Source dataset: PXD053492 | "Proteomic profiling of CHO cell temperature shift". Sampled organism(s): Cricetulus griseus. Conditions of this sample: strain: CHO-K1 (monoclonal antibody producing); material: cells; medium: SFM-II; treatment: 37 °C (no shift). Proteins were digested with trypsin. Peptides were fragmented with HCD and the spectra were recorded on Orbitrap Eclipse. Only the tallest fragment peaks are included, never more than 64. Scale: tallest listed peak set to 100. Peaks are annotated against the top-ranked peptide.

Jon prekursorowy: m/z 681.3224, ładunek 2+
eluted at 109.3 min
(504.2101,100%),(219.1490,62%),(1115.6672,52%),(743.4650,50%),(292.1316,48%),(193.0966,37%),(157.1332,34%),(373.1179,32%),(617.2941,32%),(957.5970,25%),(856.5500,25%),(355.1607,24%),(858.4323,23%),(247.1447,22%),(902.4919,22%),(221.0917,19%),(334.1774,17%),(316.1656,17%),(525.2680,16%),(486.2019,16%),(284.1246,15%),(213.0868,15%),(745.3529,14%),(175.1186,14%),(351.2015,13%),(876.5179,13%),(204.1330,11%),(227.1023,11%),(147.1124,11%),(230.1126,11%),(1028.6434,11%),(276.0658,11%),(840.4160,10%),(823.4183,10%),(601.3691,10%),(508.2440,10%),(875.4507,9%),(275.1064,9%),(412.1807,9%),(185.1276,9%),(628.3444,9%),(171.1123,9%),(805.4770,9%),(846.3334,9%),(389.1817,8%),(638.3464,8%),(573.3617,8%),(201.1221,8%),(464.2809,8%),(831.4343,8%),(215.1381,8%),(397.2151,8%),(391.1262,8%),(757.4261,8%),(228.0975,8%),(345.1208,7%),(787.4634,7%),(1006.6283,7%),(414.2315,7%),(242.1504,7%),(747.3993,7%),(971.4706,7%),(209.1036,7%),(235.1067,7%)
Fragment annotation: 292.1316 y2 | 504.2101 y4 | 221.0917 b2 | 334.1774 b3 | 617.2941 b6 | 745.3529 b7 | 858.4323 b8 | 486.2019 y4-H2O | 316.1656 b3-H2O | 840.4160 b8-H2O | 193.0966 a2 | 284.1246 internal-GPE | 355.1607 internal-PEQ | 373.1179 internal-PDC[Carbamidomethyl] | 412.1807 internal-GPEQ
Candidates:
- GYLGPEQLPDC[Carbamidomethyl]L	0.99
Mods: carbamidomethylation on C11 | Monoisotopic mass: 1360.6333 Da | Precursor error: -2.2 ppm | Matched intensity: 38% | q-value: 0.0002 | Measured neutral mass: 1360.630 Da | Peptide ends: one end was not made by the enzyme | Order taken from the database: G1-Y2, G4-E6, P9-D10, C11-L12